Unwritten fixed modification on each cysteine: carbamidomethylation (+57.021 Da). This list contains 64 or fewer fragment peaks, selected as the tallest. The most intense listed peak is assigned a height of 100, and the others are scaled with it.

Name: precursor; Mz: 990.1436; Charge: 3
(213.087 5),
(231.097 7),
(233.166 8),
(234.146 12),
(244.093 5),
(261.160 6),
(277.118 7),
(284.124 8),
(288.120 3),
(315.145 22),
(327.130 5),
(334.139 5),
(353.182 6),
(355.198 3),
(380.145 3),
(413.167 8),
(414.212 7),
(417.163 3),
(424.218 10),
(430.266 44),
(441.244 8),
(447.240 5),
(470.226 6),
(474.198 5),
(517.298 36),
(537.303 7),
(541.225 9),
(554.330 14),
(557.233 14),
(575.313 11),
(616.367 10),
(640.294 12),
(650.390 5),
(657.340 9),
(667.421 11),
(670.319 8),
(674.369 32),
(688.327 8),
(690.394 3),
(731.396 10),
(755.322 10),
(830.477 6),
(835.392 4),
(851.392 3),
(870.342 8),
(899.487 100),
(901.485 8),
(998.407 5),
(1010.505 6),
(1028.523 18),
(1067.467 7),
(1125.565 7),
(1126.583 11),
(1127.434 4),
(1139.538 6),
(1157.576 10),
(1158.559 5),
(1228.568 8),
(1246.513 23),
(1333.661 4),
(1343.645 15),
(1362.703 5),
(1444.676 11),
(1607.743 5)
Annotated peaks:
234.146 y2 +SK
430.266 y4 +PV
517.298 y5 +S
616.367 y6 +V
731.396 y7 +D
899.487 y9 +PA
1028.523 y10 +E
1157.576 y11 +E
1343.645 y13 +DA
1444.676 y14 +T
1607.743 y15 +Y
261.160 b2 +FI
447.240 b3 +W
674.369 b5 +QV
441.244 y9-H2O^2+
1010.505 y10-H2O
657.340 b5-NH3
233.166 a2
213.087 int(PD)
284.124 int(PAD)
288.120 int(TDA)
315.145 int(WQ)
327.130 int(PDN)
380.145 int(YTD)
413.167 int(EPAD)
414.212 int(WQV)
417.163 int(TDAE)
470.226 int(PADVS)
474.198 int(PDNF)
688.327 int(PDNFTL)
Rank 1: FIWQVPDNFTLYTDAEEPADVSPVSK
Confidence: 0.99
Lower-ranked matches: none found
Precursor error: -3.0 ppm; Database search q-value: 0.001; Peptide ends: one end was not made by the enzyme; Order not fixed by the main ion series: F1-I2, Q4-V5, P6-L11, D14-A15, P18-A19, P23-V24, S25-K26

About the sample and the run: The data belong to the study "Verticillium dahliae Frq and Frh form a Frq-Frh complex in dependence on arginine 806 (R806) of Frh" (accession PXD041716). The biological source of the sample is Verticillium dahliae JR2. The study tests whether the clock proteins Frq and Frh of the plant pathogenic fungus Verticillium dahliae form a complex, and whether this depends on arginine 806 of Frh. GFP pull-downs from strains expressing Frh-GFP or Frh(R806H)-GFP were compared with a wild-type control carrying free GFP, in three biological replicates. Sample details: strain: JR2; material: mycelium; medium: simulated xylem medium; time: 2 days; extract: GFP pull-down eluate. Cleavage enzyme: trypsin. For these measurements the instrument was Q Exactive HF. Charge deconvolution was applied to those fragments whose charge was readable.